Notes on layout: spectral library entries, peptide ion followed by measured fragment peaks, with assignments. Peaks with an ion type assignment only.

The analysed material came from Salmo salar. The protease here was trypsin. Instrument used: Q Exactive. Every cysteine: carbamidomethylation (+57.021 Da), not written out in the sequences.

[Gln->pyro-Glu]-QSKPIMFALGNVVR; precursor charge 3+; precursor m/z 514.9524
(172.071,81) = int. GN
(175.118,219) = y(1)
(257.160,80) = y(2)-NH3
(271.140,114) = int. GNV
(274.187,106) = y(2)
(285.155,45) = int. LGN
(309.154,26) = b(3)-H2O
(327.164,39) = b(3)
(342.183,93) = int. PIM
(356.229,56) = y(3)-NH3
(370.209,32) = int. GNVV
(373.256,59) = y(3)
(384.224,35) = int. LGNV
(470.274,70) = y(4)-NH3
(487.296,185) = y(4)
(519.290,41) = b(5)-H2O
(527.290,71) = y(5)-NH3
(537.302,163) = b(5)
(544.318,999) = y(5)
(560.286,55) = int. PIMFA
(650.330,102) = b(6)-H2O
(657.402,497) = y(6)
(668.341,214) = b(6)
(728.439,255) = y(7)
(797.398,61) = b(7)-H2O
(815.409,120) = b(7)
(868.430,54) = b(8)-H2O
(875.511,73) = y(8)
(886.449,88) = b(8)
Conf.: secure, 99%

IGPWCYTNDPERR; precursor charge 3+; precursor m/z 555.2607
(175.119,708) = y(1)
(279.162,999) = y(4)(2+)
(331.221,165) = y(2)
(525.752,300) = y(8)(2+)
(540.290,287) = y(4)-NH3
(557.316,929) = y(4)
(605.768,796) = y(9)(2+)
(698.808,828) = y(10)(2+)
(775.849,383) = y(12)(2+)
Conf.: secure, 99%

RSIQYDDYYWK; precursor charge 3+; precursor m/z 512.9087
(159.092,483) = immonium W
(244.140,211) = b(2)
(316.166,163) = y(2)-NH3
(329.229,555) = a(3)
(333.191,546) = y(2)
(357.224,760) = b(3)
(394.124,288) = int. YDD
(457.287,348) = a(4)
(485.282,999) = b(4)
(496.255,315) = y(3)
(631.318,87) = b(5)-NH3
(659.321,236) = y(4)
(774.342,169) = y(5)
(878.403,167) = b(7)
(889.369,135) = y(6)
(1052.440,60) = y(7)
Conf.: secure, 99%

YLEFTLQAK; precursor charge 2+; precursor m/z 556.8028
(249.160,999) = a(2)
(277.154,178) = b(2)
(329.181,192) = y(3)-NH3
(346.208,177) = y(3)
(459.293,131) = y(4)
(560.340,152) = y(5)
(707.409,222) = y(6)
(818.445,108) = y(7)-H2O
(836.451,364) = y(7)
(949.542,48) = y(8)
Conf.: secure, 99%